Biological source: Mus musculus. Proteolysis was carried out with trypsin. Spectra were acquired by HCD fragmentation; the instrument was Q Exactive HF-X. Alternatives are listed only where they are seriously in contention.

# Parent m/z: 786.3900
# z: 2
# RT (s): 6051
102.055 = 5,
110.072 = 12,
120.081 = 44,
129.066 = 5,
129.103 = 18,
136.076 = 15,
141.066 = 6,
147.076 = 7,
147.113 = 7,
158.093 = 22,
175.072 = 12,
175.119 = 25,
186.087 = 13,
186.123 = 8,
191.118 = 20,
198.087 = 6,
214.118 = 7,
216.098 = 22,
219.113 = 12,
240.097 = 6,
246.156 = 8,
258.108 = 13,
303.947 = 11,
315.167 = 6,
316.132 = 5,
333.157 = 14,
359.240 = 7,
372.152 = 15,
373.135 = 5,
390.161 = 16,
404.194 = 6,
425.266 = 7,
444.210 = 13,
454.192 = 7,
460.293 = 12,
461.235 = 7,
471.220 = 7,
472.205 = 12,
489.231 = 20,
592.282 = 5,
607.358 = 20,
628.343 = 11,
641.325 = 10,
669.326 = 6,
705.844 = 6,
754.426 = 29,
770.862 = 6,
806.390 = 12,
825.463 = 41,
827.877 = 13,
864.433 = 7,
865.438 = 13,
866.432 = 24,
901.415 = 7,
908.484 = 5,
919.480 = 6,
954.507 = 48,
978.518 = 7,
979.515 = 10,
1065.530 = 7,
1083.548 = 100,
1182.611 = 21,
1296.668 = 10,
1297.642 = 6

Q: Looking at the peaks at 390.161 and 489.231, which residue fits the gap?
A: The difference is 99.070, which corresponds to valine (V), residue mass 99.068.

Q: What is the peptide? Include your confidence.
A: SSTNVEEAFFTLAR, 0.99

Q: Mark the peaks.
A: 175.119 = y1, 246.156 = y2, 359.240 = y3, 460.293 = y4, 607.358 = y5, 754.426 = y6, 825.463 = y7, 954.507 = y8, 1083.548 = y9, 1182.611 = y10, 1296.668 = y11, 175.072 = b2, 390.161 = b4, 489.231 = b5, 158.093 = y1-NH3, 1065.530 = y9-H2O, 258.108 = b3-H2O, 372.152 = b4-H2O, 373.135 = b4-NH3, 471.220 = b5-H2O, 472.205 = b5-NH3, 147.076 = a2, 461.235 = a5, 186.123 = internal-NV-CO, 191.118 = internal-AF-CO, 198.087 = internal-TN-H2O, 214.118 = internal-NV, 216.098 = internal-TN, 219.113 = internal-AF, 315.167 = internal-TNV, 444.210 = internal-TNVE, 102.055 = imm E, 120.081 = imm F

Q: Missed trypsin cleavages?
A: Missed sites: 0.

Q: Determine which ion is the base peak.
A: The peak at m/z 1083.548 belongs to y9, i.e. the last 9 residues (EEAFFTLAR), charge 1+.

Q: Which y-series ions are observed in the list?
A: y1, y2, y3, y4, y5, y6, y7, y8, y9, y10 and y11.